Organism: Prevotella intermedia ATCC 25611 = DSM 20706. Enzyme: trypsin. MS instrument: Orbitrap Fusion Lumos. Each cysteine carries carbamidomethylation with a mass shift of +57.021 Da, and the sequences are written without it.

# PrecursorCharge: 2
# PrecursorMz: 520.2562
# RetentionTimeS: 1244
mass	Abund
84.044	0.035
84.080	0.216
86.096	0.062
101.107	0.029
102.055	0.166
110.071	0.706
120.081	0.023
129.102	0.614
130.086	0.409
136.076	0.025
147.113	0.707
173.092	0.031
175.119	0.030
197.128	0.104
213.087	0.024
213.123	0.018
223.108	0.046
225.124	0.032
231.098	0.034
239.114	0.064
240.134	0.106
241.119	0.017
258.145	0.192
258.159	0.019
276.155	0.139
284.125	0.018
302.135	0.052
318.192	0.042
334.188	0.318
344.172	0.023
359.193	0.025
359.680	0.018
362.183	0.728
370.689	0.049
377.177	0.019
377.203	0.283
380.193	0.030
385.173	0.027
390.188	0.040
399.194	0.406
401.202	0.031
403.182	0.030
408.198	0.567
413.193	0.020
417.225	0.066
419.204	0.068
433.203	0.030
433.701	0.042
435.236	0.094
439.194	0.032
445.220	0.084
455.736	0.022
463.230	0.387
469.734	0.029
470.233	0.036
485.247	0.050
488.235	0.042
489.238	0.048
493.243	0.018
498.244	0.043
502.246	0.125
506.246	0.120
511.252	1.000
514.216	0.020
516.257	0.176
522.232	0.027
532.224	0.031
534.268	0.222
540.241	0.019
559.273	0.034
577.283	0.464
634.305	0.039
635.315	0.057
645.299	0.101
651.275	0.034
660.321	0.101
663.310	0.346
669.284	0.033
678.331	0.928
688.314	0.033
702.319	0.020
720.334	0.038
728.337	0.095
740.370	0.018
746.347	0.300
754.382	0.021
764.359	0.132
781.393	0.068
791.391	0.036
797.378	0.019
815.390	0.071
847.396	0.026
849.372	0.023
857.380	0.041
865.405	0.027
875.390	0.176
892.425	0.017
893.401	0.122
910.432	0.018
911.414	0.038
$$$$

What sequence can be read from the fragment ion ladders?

The neutral mass of the precursor (m/z 520.2562, 2+) is 1038.498 Da.

y ions in order from the C-terminus, measured from water plus a proton (19.018):
y1 147.113: +128.095 = K
y2 276.155: +129.042 = E
y3 377.203: +101.048 = T
y4 506.246: +129.043 = E
y5 577.283: +71.037 = A
y6 678.331: +101.048 = T
y7 815.390: +137.059 = H
Taking the last y ion from MH+ leaves 224.12 = a stretch of undetermined residues

Starting from a proton (1.007), the b series reads from the N-terminus:
b? 225.124: +224.117 = a stretch of undetermined residues
b? 362.183: +137.059 = H
b? 463.230: +101.047 = T
b? 534.268: +71.038 = A
b? 663.310: +129.042 = E
b? 764.359: +101.049 = T
b? 893.401: +129.042 = E
From the last b ion to the whole peptide (MH+, less water): 128.09 = K

Together the steps give [224.117 Da]HTAETEK, with each open stretch written as its mass.

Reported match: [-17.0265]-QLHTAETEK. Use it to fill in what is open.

[-17.0265]-QL accounts for the 224.117 gap (calc. 224.116).
Calculated mass 1038.498 Da; observed 1038.498 Da.

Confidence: high
Explained peaks:
y1 147.113
y2 276.155
y3 377.203
y4 506.246
y5 577.283
y6 678.331
y7 815.390
y7^2+ 408.198
b2 225.124
b3 362.183
b4 463.230
b5 534.268
b6 663.310
b7 764.359
b8 893.401
y1-H2O 129.102
y1-NH3 130.086
y2-H2O 258.145
y3-H2O 359.193
y4-H2O 488.235
y5-H2O 559.273
y6-H2O 660.321
y7-H2O 797.378
y7-H2O^2+ 399.194
y8-H2O^2+ 455.736
b3-H2O 344.172
b4-H2O 445.220
b5-H2O 516.257
b6-H2O 645.299
b7-H2O 746.347
b8-H2O 875.390
a1 84.044
a2 197.128
a3 334.188
a4 435.236
a6 635.315
a8 865.405
precursor-H2O^2+ 511.252
int. TA 173.092
int. ET-H2O 213.087
int. ET 231.098
int. HT 239.114
int. TAE-H2O 284.125
int. TAE 302.135
int. TAET 403.182
int. HTAE 439.194
immonium K-NH3 84.080
immonium L/I 86.096
immonium K 101.107
immonium E 102.055
immonium H 110.071